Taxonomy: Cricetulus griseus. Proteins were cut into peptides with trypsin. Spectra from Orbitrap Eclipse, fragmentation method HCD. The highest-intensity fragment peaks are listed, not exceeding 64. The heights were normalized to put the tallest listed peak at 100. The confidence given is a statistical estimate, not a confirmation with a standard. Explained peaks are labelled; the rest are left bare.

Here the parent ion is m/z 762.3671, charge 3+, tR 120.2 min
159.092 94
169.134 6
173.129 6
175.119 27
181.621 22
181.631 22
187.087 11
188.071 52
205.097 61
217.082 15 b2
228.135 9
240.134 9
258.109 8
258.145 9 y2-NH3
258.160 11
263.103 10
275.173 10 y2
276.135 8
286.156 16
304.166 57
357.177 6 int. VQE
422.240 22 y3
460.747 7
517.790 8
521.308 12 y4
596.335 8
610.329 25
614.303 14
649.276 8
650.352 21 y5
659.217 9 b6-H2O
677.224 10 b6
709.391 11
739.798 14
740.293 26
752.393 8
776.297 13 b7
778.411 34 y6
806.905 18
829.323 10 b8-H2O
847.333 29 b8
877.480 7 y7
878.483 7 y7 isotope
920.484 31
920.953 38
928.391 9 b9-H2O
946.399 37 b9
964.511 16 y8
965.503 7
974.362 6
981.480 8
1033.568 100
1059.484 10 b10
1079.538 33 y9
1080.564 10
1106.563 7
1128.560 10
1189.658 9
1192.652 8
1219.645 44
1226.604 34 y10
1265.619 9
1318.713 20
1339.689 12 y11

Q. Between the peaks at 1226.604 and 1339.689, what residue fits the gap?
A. Gap 113.085: leucine or isoleucine (L/I), residue mass 113.084.

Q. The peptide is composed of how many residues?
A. Residues: 20.

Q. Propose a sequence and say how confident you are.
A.
1. TDSDEEVAVLFDSVQEVFQK, 99%

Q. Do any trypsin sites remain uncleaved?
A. Count: 0.

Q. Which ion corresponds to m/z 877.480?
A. The identity of the m/z 877.480 peak is y7: the last 7 residues (VQEVFQK), charge 1+.

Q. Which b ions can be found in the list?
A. b2, b6, b7, b8, b9 and b10.

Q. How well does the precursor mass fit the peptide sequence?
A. The deviation from the calculated m/z of 762.3655 is +2.1 ppm.